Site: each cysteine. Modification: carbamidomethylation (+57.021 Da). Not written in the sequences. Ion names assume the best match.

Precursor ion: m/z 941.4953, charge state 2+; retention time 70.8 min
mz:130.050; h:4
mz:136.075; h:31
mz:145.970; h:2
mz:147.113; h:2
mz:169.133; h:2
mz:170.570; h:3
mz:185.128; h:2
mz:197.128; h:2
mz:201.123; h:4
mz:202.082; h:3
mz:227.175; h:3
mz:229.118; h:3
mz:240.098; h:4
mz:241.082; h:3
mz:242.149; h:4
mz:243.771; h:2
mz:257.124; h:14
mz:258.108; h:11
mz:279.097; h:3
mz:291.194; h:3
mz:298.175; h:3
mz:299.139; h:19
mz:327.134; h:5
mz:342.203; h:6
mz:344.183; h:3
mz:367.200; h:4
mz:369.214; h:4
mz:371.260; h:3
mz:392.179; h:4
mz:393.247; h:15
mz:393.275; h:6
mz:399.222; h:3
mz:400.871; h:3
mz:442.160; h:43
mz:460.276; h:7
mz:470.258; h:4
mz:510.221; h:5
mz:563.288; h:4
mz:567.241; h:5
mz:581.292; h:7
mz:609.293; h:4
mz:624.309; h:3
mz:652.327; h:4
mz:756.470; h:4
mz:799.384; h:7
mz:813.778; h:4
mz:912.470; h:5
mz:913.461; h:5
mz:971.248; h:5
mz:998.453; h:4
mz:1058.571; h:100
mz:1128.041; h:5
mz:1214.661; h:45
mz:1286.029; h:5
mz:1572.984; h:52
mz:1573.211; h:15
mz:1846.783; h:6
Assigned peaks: imm. Y = 136.075, y(1) = 147.113, VP-CO internal = 169.133, VP internal = 197.128, VT internal = 201.123, LL internal = 227.175, DL internal = 229.118, YD internal = 279.097, PVT internal = 298.175, a(2) = 299.139, b(2) = 327.134, DLL internal = 342.203, PVTA internal = 369.214, YDL internal = 392.179, DLLG internal = 399.222, b(3) = 442.160, y(4) = 460.276, PVTAT internal = 470.258, y(10) = 1058.571, y(12) = 1214.661
Best candidate: YYDLLGVPVTATEAEIK (90%)
Monoisotopic mass: 1880.9771 Da | Share of listed intensity explained: 55% | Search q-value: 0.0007 | From protein: Putative hsp40, subfamily A, members 1,2,4 (G4V805) | Precursor neutral mass: 1880.976 Da

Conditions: The biological source of the sample is Schistosoma mansoni. Conditions of this sample: material: esophageal fragment of adult worm; time: adult, 45 days after mouse infection. The protease used was trypsin. Instrument used: Q Exactive HF.